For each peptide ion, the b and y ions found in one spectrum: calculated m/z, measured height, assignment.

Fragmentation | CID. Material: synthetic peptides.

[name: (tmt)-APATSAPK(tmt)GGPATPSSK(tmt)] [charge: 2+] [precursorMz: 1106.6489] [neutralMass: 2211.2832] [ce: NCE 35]
Peak m/z;RA (%);assignment
376.276;4;y1+
463.308;1;y2+
469.297;2;b3+
487.279;1;y8++
570.345;4;b4+
647.393;37;y4+
648.887;9;b10++
657.377;12;b5+
728.414;12;b6+
732.932;2;b12++
742.945;33;y11++
748.440;6;y5+
778.464;11;y12++
783.456;7;b13++
821.980;3;y13++
872.504;12;y14++
875.499;5;b15++
908.022;3;y15++
916.530;14;y7+
956.549;100;y16++
973.552;16;y8+
1030.573;28;y9+
1182.725;12;b8+
1239.746;3;b9+
1296.768;9;b10+
1464.858;5;b12+
1484.884;46;y11+
1555.921;9;y12+
1565.905;16;b13+
1837.022;3;b16+
1912.090;9;y16+

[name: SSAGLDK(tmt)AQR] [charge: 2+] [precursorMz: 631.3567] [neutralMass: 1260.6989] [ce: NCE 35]
Peak m/z;RA (%);assignment
303.178;14;y2+
374.215;23;y3+
416.214;9;b5+
423.753;23;y5++
444.753;9;b7++
480.295;23;y6++
508.806;50;y7++
531.241;18;b6+
544.301;82;b9++
587.841;73;y9++
731.473;27;y4+
846.500;18;y5+
888.499;27;b7+
959.536;36;b8+
1016.605;14;y7+
1087.594;100;b9+

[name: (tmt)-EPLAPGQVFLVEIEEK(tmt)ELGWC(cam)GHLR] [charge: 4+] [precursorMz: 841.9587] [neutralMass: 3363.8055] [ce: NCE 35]
Peak m/z;RA (%);assignment
288.203;1;y2+
359.213;7;b1+
376.519;6;y9+++
414.700;3;y6++
425.262;2;y3+
443.211;4;y7++
456.266;2;b2+
482.283;5;y4+
499.753;3;y8++
564.274;2;y9++
569.350;13;b3+
581.633;2;y12+++
619.328;4;y13+++
640.387;100;b4+
642.314;28;y5+
662.342;3;y14+++
695.365;8;y15+++
733.059;5;y16+++
742.903;13;y10++
782.082;13;y17+++
794.461;10;b6+
807.425;13;y11++
815.105;15;y18+++
828.393;17;y6+
871.946;20;y12++
885.415;43;y7+
909.149;31;y21+++
922.520;24;b7+
928.488;34;y13++
932.828;7;y22+++
993.009;59;y14++
998.499;14;y8+
1002.874;4;y24+++
1021.588;18;b8+
1026.544;10;b23+++
1042.543;71;y15++
1064.239;8;b24+++
1099.085;23;y16++
1119.643;3;b16++
1127.542;10;y9+
1168.656;8;b9+
1172.620;76;y17++
1184.164;11;b17++
1222.154;17;y18++
1240.706;13;b18++
1269.217;3;b19++
1281.740;4;b10+
1286.183;3;y19++
1314.694;4;y20++
1363.220;5;y21++
1380.809;4;b11+
1509.851;2;b12+

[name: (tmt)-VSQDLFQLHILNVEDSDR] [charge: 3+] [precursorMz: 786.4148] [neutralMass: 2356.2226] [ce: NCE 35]
Peak m/z;RA (%);assignment
329.239;2;b1+
377.178;14;y3+
416.271;1;b2+
492.205;7;y4+
544.329;2;b3+
599.297;23;y10++
621.247;13;y5+
649.359;100;b9++
655.839;3;y11++
659.356;34;b4+
705.901;65;b10++
720.316;12;y6+
762.443;29;b11++
772.440;29;b5+
793.402;1;y13++
819.464;19;b12++
834.359;31;y7+
849.944;35;y14++
868.998;15;b13++
919.509;14;b6+
933.520;3;b14++
947.443;65;y8+
991.033;36;b15++
1015.003;7;y17++
1034.549;1;b16++
1047.567;14;b7+
1060.527;38;y9+
1092.063;19;b17++
1160.651;32;b8+
1197.586;18;y10+
1297.710;3;b9+
1310.670;5;y11+
1438.729;1;y12+

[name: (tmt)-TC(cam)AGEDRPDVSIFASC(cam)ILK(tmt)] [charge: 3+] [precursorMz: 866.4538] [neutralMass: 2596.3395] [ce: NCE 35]
Peak m/z;RA (%);assignment
301.726;1;y3++
331.218;6;b1+
376.276;24;y1+
381.741;2;y4++
425.257;1;y5++
489.360;20;y2+
491.249;8;b2+
510.243;14;b7++
534.310;5;y7++
558.769;3;b8++
562.286;8;b3+
602.444;13;y3+
616.282;100;b9++
619.307;11;b4+
634.368;2;y9++
665.817;12;b10++
683.902;6;y10++
709.333;12;b11++
741.415;2;y11++
748.350;35;b5+
762.474;14;y4+
765.875;16;b12++
789.942;10;y12++
839.409;43;b13++
849.507;44;y5+
867.992;2;y13++
874.927;8;b14++
918.443;11;b15++
920.544;16;y6+
925.506;44;y14++
990.027;4;y15++
998.459;10;b16++
1018.538;8;y16++
1019.478;5;b7+
1054.056;3;y17++
1055.001;12;b17++
1067.612;14;y7+
1111.543;24;b18++
1116.531;2;b8+
1134.072;6;y18++
1180.696;4;y8+
1231.557;3;b9+
1267.728;10;y9+
1330.626;1;b10+
1366.797;36;y10+
1481.823;2;y11+
1530.742;1;b12+
1578.876;12;y12+
1677.810;1;b13+

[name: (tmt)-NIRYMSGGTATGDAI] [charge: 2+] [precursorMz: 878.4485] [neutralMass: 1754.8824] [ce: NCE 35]
Peak m/z;RA (%);assignment
605.316;2;b9++
613.398;2;b3+
640.835;4;b10++
691.358;6;b11++
719.869;2;b12++
776.462;3;b4+
777.383;100;b13++
812.901;22;b14++
907.502;2;b5+
994.534;1;b6+
1209.625;1;b9+
1280.662;2;b10+

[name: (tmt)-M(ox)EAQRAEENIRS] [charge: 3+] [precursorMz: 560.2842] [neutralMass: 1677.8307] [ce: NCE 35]
Peak m/z;RA (%);assignment
506.248;50;b2+
531.266;100;b7++
587.302;75;y10++
652.809;25;b9++

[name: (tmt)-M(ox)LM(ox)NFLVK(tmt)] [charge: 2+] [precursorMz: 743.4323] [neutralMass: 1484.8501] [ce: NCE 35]
Peak m/z;RA (%);assignment
376.276;100;y1+
377.206;36;b1+
475.344;55;y2+
490.290;18;b2+
588.428;36;y3+
637.325;9;b3+
849.540;36;y5+
898.436;18;b5+
996.575;18;y6+
1011.521;18;b6+
1109.659;36;y7+
1110.589;45;b7+

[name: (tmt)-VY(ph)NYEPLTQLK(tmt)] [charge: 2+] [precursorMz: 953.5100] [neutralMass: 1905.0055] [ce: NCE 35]
Peak m/z;RA (%);assignment
329.239;7;b1+
376.276;23;y1+
489.360;16;y2+
572.268;6;b2+
617.418;14;y3+
686.311;16;b3+
718.466;22;y4+
831.550;4;y5+
849.375;29;b4+
928.603;100;y6+
978.417;90;b5+
1057.646;20;y7+
1075.470;2;b6+
1188.554;15;b7+
1220.709;12;y8+
1289.602;1;b8+
1334.752;7;y9+
1417.660;4;b9+
1530.744;12;b10+
1577.781;9;y10+

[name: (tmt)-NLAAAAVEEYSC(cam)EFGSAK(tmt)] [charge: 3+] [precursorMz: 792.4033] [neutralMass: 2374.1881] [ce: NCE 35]
Peak m/z;RA (%);assignment
344.213;5;b1+
376.276;100;y1+
434.242;4;y6++
447.313;63;y2+
457.297;6;b2+
514.258;5;y7++
528.334;14;b3+
534.345;37;y3+
557.774;6;y8++
591.366;63;y4+
599.371;23;b4+
639.305;13;y9++
670.409;24;b5+
703.827;13;y10++
738.435;46;y5+
741.446;37;b6+
768.348;18;y11++
817.882;4;y12++
840.514;57;b7+
853.401;4;y13++
867.477;11;y6+
888.919;6;y14++
924.438;5;y15++
959.956;10;y16++
969.557;24;b8+
1016.498;5;y17++
1027.508;11;y7+
1098.599;22;b9+
1114.540;8;y8+
1261.663;24;b10+
1348.695;10;b11+
1406.646;1;y10+
1508.725;1;b12+
1637.768;1;b13+

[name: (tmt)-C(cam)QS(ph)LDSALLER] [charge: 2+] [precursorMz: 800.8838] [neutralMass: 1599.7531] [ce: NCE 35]
Peak m/z;RA (%);assignment
301.187;2;y5++
304.162;3;y2+
390.201;10;b1+
417.246;7;y3+
458.759;15;y8++
518.259;11;b2+
530.330;9;y4+
542.258;2;y9++
601.367;8;y5+
606.287;2;y10++
685.258;9;b3+
688.399;100;y6+
803.426;6;y7+
913.369;39;b5+
916.510;35;y8+
1000.401;3;b6+
1071.438;2;b7+
1083.508;5;y9+
1184.522;8;b8+
1297.606;4;b9+
1426.649;9;b10+

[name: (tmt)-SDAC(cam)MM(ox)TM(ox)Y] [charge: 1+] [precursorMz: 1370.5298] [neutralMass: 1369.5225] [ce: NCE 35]
Peak m/z;RA (%);assignment
432.229;38;b2+
503.266;13;b3+
663.297;38;b4+
708.240;1;y5+
794.337;43;b5+
868.271;4;y6+
939.308;6;y7+
941.373;37;b6+
1042.421;39;b7+
1054.335;1;y8+
1189.456;100;b8+

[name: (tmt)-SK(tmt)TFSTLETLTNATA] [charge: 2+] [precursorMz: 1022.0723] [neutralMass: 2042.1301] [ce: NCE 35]
Peak m/z;RA (%);assignment
612.374;4;b7++
674.460;2;b2+
676.895;14;b8++
691.362;2;y7+
727.419;27;b9++
775.508;21;b3+
783.961;23;b10++
820.405;10;y8+
834.485;31;b11++
863.975;2;y14++
891.506;51;b12++
922.576;5;b4+
927.025;100;b13++
933.489;19;y9+
977.549;64;b14++
1009.608;1;b5+
1110.656;3;b6+
1223.740;6;b7+
1352.783;8;b8+
1453.830;6;b9+
1566.914;5;b10+
1667.962;2;b11+

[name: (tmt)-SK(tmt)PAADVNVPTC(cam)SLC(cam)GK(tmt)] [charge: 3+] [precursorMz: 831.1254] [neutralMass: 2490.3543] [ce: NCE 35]
Peak m/z;RA (%);assignment
337.734;2;b2++
376.276;3;y1+
421.779;1;b4++
433.297;11;y2+
457.297;3;b5++
477.241;2;y6++
514.811;2;b6++
564.345;11;b7++
576.291;40;y8++
593.328;26;y3+
621.366;89;b8++
625.825;7;y9++
670.901;100;b9++
674.460;4;b2+
682.847;1;y10++
706.412;9;y4+
719.427;5;b10++
769.951;7;b11++
771.513;1;b3+
793.444;13;y5+
849.966;2;b12++
893.482;5;b13++
913.587;1;b5+
950.024;7;b14++
953.475;7;y6+
1028.614;4;b6+
1030.039;4;b15++
1054.522;6;y7+
1058.550;2;b16++
1127.682;4;b7+
1151.575;85;y8+
1241.725;6;b8+
1250.643;3;y9+
1340.794;27;b9+
1364.686;3;y10+
1463.755;6;y11+